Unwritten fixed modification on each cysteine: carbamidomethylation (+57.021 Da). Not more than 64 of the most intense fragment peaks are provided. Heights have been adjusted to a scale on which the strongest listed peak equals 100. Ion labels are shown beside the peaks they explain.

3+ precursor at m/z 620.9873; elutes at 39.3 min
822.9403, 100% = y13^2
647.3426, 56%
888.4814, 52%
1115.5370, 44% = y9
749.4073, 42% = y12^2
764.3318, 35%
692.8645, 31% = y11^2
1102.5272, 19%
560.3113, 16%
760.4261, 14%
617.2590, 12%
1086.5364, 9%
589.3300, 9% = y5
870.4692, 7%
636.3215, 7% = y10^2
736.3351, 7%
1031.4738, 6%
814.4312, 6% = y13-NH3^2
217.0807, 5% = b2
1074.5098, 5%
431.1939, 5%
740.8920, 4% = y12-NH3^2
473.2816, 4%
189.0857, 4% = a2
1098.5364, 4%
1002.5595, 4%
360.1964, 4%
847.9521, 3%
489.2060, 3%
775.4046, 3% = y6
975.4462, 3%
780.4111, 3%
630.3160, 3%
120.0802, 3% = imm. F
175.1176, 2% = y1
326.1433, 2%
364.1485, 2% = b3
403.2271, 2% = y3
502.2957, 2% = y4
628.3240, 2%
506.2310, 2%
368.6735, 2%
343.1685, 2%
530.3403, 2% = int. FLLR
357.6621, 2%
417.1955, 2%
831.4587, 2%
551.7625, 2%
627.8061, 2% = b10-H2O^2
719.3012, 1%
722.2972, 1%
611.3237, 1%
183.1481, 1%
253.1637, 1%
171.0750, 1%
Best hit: SEFLLRPENWSVVER
Estimated probability: 99%
Alternatives: none
Modifications: none
Formula: C84H129N23O25
Monoisotopic mass: 1859.9530 Da
Share of listed intensity explained: 47%
Bonds covered: 10 of 14
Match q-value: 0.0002
Source protein: Adenosine kinase (PPAR00522_LOCUS11291, A0A7S0YGI6)
Location: 147-161
Likely interfering peptide: STHYQFPIGAISSIANR/3 at m/z 621.32, with b3 326.1433, y3 360.1964, y4 473.2816, b4 489.2060, y5 560.3113, b5 617.2590, y6 647.3426, y7 760.4261, b6 764.3318, y8 831.4587, y9 888.4814, b10 1102.5272

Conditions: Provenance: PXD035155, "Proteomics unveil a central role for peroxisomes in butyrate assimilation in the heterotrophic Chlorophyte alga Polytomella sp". The sample under study is from Polytomella sp. SAG 198.80. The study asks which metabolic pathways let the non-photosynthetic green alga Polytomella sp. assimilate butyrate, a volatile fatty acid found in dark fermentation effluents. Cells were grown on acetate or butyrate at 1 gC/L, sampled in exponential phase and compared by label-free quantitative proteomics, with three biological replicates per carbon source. The sample: strain: SAG 198.80; material: cells; medium: HAP medium with acetate (1 gC/L); time: exponential growth phase. Protease used: trypsin. Mass spectrometer used: Q Exactive HF.